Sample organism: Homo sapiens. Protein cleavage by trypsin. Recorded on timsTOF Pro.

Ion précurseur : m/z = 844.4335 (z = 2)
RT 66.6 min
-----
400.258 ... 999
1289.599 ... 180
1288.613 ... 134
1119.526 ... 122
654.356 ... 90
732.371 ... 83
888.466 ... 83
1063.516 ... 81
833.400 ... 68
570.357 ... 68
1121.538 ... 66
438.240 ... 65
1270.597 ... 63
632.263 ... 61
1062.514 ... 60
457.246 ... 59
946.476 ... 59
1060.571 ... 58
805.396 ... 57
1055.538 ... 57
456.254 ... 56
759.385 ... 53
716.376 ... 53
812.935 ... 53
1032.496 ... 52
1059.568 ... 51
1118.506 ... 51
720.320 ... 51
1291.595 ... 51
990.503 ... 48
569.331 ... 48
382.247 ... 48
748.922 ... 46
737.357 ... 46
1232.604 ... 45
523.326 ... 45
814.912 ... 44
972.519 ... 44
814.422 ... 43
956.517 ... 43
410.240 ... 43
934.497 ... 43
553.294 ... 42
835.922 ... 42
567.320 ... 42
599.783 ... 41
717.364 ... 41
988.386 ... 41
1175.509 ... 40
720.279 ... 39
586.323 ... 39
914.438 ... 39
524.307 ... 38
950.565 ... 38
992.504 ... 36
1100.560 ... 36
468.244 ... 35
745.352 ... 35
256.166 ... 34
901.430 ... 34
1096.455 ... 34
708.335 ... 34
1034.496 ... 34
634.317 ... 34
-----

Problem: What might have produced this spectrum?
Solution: {"LGLGDLGC[Propionamide]NGM[Oxidation]GIPVGK": "99%"}

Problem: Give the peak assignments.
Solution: 400.258 = y4 | 570.357 = y6 | 888.466 = y9 | 1062.514 = y10 | 1119.526 = y11 | 1232.604 = y12 | 759.385 = y15^2 | 456.254 = b5 | 569.331 = b6 | 914.438 = b9 | 1118.506 = b11 | 1175.509 = b12 | 1288.613 = b13 | 382.247 = y4-18 | 1055.538 = y11-64 | 438.240 = b5-18 | 1270.597 = b13-18 | 835.922 = prec-17^2

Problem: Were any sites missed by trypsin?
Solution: None were missed.

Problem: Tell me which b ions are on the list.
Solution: b5, b6, b9, b11, b12 and b13.